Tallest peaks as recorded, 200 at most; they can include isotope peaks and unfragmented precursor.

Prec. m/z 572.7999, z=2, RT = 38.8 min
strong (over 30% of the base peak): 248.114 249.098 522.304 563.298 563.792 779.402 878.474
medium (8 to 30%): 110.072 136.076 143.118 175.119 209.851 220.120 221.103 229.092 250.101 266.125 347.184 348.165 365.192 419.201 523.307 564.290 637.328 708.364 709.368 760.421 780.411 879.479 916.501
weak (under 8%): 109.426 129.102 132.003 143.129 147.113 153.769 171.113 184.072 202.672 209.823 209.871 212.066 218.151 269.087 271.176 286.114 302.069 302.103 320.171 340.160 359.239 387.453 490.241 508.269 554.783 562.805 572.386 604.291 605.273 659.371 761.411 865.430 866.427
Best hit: NNGVTAEQLAK 0.90
Formula: C47H81N15O18
Precursor mass error: -2.8 ppm
Share of listed intensity explained: 13%
Bond coverage: 6 of 10
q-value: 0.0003
From protein: L-lactate dehydrogenase (ldh, A0A3Q8CCF5)
Species: Liquorilactobacillus hordei
Order not shown by the fragments: A6-L9
Peak labels: 147.113 y1, 218.151 y2, 659.371 y6, 760.421 y7, 916.501 y9, 229.092 b2, 286.114 b3, 129.102 y1-H2O, 212.066 b2-NH3, 269.087 b3-NH3, 563.792 p-H2O^2, 564.290 p-H2O^2 13C

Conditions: Sample conditions: organism: Liquorilactobacillus hordei; strain: TMW 1.1822; material: whole culture cells; treatment: none (single culture); time: 10 hour; medium: water kefir medium. Protease for the digest: trypsin. Run on Q Exactive HF, fragmented with HCD.